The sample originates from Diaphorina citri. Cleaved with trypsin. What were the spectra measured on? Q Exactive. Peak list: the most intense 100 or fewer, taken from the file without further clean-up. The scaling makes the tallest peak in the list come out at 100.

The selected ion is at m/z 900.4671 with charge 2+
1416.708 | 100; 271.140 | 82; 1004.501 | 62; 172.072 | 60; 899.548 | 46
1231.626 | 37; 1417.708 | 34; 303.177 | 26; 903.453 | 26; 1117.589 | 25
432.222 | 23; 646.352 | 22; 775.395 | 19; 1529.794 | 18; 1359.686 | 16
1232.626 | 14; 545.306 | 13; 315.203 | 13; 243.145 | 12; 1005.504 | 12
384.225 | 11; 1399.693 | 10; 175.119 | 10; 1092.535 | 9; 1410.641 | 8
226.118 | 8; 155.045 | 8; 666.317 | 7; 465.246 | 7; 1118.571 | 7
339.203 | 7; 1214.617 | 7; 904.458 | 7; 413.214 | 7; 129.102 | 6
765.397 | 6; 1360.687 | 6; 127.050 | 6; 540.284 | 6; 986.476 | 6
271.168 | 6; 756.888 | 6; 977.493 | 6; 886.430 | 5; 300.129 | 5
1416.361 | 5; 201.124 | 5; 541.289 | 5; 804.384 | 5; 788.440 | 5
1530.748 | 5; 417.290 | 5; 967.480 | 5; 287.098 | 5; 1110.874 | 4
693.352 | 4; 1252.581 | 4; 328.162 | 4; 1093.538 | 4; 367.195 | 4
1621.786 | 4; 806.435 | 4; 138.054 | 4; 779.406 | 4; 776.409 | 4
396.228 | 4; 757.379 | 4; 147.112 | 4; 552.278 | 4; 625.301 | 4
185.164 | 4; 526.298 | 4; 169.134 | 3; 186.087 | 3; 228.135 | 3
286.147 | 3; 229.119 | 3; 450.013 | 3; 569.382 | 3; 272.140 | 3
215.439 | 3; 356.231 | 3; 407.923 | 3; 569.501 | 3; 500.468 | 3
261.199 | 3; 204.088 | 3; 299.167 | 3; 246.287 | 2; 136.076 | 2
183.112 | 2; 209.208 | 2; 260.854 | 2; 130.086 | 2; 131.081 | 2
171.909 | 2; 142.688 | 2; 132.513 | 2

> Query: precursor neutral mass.
The m/z less the proton mass (1.00728), all multiplied by 2, is 1798.920 Da.

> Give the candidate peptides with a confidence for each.
GNVIGQNLTQETLEQR
How sure: firm, 99%

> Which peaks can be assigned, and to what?
1416.708	y(12)
271.140	b(3)
1004.501	y(8)
172.072	b(2)
1231.626	y(10)
1417.708	y(12) isotope
303.177	y(2)
903.453	y(7)
1117.589	y(9)
432.222	y(3)
646.352	y(5)
775.395	y(6)
1529.794	y(13)
1359.686	y(11)
1232.626	y(10) isotope
545.306	y(4)
243.145	a(3)
1005.504	y(8) isotope
384.225	b(4)
1399.693	y(12)-17
175.119	y(1)
155.045	b(2)-17
666.317	b(7)-17
904.458	y(7) isotope
413.214	internal IGQN
765.397	y(13)^2
1360.687	y(11) isotope
756.888	y(13)-17^2
886.430	y(7)-17
300.129	internal GQN
367.195	b(4)-17
779.406	b(8)-17
757.379	y(6)-18
552.278	b(6)-17
186.087	internal GQ
228.135	internal NL
272.140	b(3) isotope
356.231	a(4)